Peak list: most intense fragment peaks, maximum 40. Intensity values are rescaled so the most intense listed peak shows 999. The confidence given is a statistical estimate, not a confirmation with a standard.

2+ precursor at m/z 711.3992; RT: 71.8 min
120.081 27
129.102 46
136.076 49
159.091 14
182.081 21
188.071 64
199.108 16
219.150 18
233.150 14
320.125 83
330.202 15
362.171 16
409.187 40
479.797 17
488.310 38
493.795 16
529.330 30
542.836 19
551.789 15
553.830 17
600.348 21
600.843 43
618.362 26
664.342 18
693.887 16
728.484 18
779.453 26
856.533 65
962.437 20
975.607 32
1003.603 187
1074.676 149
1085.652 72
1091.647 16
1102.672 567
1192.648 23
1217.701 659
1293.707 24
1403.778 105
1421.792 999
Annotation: 120.081 is immonium F; 159.091 is immonium W; 320.125 is y2; 362.171 is internal-FVD; 493.795 is b8-NH3(2+); 542.836 is b9-H2O(2+); 600.348 is b10-H2O(2+); 600.843 is b10-NH3(2+); 728.484 is b6; 856.533 is b7; 975.607 is a8; 1003.603 is b8; 1074.676 is a9; 1085.652 is b9-NH3; 1102.672 is b9; 1192.648 is y9; 1217.701 is b10; 1293.707 is y10; 1421.792 is prec
Candidate: KTKRTIQFVDW [almost certain, 99%]
Modifications: none
Elemental formula: C66H104N18O17
Monoisotopic mass: 1420.7827 Da
Precursor error: +0.8 ppm
Intensity explained: 83%
Bonds covered: 7 of 10
Order taken from the database: K3-I6

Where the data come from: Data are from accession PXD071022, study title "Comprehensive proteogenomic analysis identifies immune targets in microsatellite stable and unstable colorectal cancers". Organism of origin: Homo sapiens. Sample conditions: material: primary tumor tissue (colon); clinical group: colorectal adenocarcinoma; extract: HLA class I peptides (W6/32 immunoprecipitation). Data were acquired on peptides that had not been treated with a protease. Instrument: Orbitrap Ascend.